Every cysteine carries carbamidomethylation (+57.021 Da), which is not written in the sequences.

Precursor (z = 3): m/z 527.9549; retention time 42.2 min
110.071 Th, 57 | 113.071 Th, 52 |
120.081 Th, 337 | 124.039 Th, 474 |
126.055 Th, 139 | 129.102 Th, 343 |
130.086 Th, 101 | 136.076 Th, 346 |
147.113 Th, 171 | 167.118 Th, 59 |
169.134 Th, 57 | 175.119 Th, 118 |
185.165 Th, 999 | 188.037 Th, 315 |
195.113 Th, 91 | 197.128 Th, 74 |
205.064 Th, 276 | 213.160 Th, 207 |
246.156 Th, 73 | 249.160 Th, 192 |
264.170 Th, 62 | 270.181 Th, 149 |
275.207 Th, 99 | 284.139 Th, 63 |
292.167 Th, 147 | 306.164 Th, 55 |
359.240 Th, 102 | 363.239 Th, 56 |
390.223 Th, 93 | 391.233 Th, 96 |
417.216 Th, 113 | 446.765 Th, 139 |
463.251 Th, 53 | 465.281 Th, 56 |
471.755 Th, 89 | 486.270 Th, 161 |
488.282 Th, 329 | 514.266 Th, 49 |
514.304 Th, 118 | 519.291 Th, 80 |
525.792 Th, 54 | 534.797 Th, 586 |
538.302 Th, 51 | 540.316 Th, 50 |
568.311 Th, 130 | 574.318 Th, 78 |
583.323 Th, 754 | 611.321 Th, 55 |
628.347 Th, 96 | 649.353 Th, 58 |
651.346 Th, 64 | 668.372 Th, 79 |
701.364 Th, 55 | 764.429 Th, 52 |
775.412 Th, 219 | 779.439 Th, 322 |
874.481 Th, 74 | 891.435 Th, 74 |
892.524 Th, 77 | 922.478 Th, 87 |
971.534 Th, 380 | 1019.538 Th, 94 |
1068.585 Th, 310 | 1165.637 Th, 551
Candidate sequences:
- VIGM(+15.99)PPPVFYW(+3.99)KK (90%)
Formula: C78H116N16O17S | Precursor mass error: +0.2 ppm | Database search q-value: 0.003 | Protein match: Myopalladin (MYPN, Q86TC9)
What each peak is: 147.113 -> y1 +K, 275.207 -> y2 +K, 465.281 -> y3 +W(+3.99), 628.347 -> y4 +Y, 775.412 -> y5 +F, 874.481 -> y6 +V, 971.534 -> y7 +P, 486.270 -> y7^2, 1068.585 -> y8 +P, 534.797 -> y8^2, 1165.637 -> y9 +P, 583.323 -> y9^2, 213.160 -> b2 +VI, 270.181 -> b3 +G, 417.216 -> b4 +M(+15.99), 514.266 -> b5 +P, 611.321 -> b6 +P, 129.102 -> y1-H2O, 130.086 -> y1-NH3, 306.164 -> y4-NH3^2, 185.165 -> a2, 167.118 -> PP-CO internal, 169.134 -> PV-CO internal, 195.113 -> PP internal, 197.128 -> PV internal, 205.064 -> GM(+15.99) internal, 292.167 -> PPP internal, 391.233 -> PPPV internal, 538.302 -> PPPVF internal, 701.364 -> PPPVFY internal, 120.081 -> imm(F), 136.076 -> imm(Y)

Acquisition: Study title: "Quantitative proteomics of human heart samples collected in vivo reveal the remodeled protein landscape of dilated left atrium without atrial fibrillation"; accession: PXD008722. The sample comes from Homo sapiens. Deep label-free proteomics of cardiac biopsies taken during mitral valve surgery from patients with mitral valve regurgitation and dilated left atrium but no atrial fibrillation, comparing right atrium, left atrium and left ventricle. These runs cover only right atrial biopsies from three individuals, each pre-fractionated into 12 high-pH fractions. Recorded for this sample: material: right atrium biopsy; clinical group: mitral valve regurgitation; fraction: 8. Peptides were produced with trypsin as the protease. Instrument: Q Exactive, HCD.